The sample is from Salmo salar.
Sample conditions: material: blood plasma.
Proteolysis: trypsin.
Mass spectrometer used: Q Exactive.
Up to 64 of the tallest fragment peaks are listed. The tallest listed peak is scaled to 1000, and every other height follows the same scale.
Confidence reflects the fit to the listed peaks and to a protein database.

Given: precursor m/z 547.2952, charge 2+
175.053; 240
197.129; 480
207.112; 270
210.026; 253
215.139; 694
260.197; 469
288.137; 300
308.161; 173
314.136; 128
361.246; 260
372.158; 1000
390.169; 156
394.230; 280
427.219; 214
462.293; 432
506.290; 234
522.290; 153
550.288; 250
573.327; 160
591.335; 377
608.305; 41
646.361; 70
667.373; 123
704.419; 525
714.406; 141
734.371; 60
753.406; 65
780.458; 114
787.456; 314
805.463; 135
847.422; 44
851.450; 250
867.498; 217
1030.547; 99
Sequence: EIM(+15.99)LETTLK [99%]
Modifications: oxidation on M3 | Molecular formula: C47H84N10O17S | Calculated mass: 1092.5737 Da | Intensity explained: 53% | Order not fixed by the main ion series: E1-I2, L8-K9
Annotated peaks: a(2) = 215.139, y(2) = 260.197, y(3) = 361.246, b(3)-H2O = 372.158, b(3) = 390.169, y(4) = 462.293, y(5)-H2O = 573.327, y(5) = 591.335, y(6) = 704.419, y(7)-CH4SO = 787.456, y(7) = 851.450